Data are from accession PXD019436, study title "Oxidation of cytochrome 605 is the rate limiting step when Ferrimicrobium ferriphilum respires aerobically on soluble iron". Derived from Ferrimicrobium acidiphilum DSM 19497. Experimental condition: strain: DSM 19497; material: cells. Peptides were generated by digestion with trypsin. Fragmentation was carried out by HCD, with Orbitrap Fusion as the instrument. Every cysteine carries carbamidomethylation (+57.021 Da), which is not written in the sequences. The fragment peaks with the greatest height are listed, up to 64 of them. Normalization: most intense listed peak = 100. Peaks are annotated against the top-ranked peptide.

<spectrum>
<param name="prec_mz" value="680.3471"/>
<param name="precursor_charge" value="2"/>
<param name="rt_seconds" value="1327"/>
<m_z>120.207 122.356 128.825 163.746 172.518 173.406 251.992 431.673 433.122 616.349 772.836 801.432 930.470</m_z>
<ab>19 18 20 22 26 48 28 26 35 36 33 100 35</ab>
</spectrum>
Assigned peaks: 616.349 -> y6 | 801.432 -> y8 | 930.470 -> y9
Possible peptides:
#1 LAGSTEGQGAEIAR - tentative